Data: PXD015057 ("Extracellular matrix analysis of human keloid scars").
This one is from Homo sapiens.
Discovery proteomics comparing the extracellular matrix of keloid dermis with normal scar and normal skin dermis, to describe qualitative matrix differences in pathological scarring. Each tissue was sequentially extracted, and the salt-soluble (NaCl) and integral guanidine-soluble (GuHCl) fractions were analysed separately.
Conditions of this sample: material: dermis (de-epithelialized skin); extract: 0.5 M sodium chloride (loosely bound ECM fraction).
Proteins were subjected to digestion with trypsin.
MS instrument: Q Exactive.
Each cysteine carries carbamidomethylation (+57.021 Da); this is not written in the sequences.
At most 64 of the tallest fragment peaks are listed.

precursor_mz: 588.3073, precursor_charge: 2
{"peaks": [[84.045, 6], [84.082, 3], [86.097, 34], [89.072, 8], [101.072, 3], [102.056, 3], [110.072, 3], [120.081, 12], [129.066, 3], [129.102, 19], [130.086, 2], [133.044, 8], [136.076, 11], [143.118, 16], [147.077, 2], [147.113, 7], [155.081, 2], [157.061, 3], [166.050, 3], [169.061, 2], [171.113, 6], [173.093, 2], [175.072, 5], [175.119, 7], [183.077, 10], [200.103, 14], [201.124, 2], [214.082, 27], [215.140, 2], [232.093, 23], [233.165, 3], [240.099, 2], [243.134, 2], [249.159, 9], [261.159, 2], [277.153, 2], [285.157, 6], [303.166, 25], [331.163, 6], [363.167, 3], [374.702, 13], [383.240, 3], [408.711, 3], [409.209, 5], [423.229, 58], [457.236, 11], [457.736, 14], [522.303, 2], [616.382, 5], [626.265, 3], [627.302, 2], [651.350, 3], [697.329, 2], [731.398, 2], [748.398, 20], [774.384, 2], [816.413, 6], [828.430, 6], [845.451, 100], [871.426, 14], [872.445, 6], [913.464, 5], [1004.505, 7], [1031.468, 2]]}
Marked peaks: 175.119 (y1); 522.303 (y4); 651.350 (y5); 748.398 (y6); 374.702 (y6++); 845.451 (y7); 175.072 (b2); 232.093 (b3); 331.163 (b4); 828.430 (y7-NH3); 157.061 (b2-H2O); 214.082 (b3-H2O); 147.077 (a2); 303.166 (a4); 84.045 (immonium E-H2O); 102.056 (immonium E); 120.081 (immonium F)
Candidate: SSGVPPEVFTR
Match probability: 98%
Mods: none
Monoisotopic mass: 1174.5982 Da
Bond coverage: 7 of 10
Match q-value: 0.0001
Protein: Cathepsin G (CTSG, P08311)
Location: 220-230
Species: Homo sapiens
Precursor neutral mass: 1174.600 Da
Order taken from the database: V8-T10